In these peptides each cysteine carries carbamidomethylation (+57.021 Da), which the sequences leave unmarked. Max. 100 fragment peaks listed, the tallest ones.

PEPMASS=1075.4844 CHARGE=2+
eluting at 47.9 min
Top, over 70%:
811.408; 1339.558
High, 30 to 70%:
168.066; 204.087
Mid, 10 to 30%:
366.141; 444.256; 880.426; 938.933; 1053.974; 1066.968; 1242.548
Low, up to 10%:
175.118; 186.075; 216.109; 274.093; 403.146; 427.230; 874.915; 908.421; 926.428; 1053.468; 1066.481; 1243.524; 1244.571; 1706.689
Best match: TGDEITYQCRN(+0.98)GFYPATR (prob. 0.90)
Mods: deamidation on N11; Elemental formula: C92H136N26O32S; Precursor mass error: +0.4 ppm; Explained intensity: 64%; Cleavages seen: 7 of 17; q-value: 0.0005; Order not fixed by the main ion series: T1-D3, I5-Q8, C9-R10, G12-Y14, P15-T17
Peak assignments: 811.41 y7, 1339.56 b11, 938.93 y15++, 1242.55 y10, 444.26 y4, 1066.97 p-NH3++, 175.12 y1, 926.43 y8, 1706.69 b14, 403.15 b4, 908.42 y8-H2O, 1066.48 p-H2O++, 427.23 y4-NH3

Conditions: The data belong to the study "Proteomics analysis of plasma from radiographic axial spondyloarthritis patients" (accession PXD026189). Taxonomy: Homo sapiens. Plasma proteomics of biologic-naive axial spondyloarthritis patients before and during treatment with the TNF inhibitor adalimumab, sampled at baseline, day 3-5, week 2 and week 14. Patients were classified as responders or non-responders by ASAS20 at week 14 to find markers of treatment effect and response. Conditions of this sample: material: depleted plasma; treatment: adalimumab; clinical group: axial spondyloarthritis, responder. Protein cleavage by trypsin. The instrument was Q Exactive HF.